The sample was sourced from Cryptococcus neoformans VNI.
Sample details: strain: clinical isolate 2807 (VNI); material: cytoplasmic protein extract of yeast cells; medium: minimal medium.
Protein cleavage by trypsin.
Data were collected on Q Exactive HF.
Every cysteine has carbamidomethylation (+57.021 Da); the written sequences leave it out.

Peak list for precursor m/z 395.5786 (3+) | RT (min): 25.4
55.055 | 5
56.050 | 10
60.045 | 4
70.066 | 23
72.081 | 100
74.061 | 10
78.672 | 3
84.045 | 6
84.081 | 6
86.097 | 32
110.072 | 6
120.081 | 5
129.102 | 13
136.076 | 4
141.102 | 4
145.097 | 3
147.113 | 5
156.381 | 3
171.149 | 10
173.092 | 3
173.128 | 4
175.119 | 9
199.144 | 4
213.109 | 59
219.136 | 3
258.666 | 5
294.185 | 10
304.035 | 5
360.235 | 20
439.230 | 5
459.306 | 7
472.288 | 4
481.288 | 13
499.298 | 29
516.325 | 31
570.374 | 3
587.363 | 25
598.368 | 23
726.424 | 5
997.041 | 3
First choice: RLAASVAGVGKR
P(correct): 99%
Next best: none found
Modified residues: none
Theoretical neutral mass: 1183.7149 Da
Error: -0.8 ppm
Explained intensity: 62%
Backbone bonds with an ion: 6 of 11
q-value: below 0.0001
Source protein: Ribosomal protein L19 (CNAG_04448, J9VSC8)
Location: 9-20
Organism: Cryptococcus neoformans
Precursor neutral mass: 1183.714 Da
Interpreted peaks: y1 175.119 | y3 360.235 | y4 459.306 | y5 516.325 | y5++ 258.666 | y6 587.363 | y6++ 294.185 | b5 499.298 | b6 598.368 | b8 726.424 | b5-H2O 481.288 | a6 570.374 | immonium S 60.045 | immonium V 72.081 | immonium K-NH3 84.081 | immonium L/I 86.097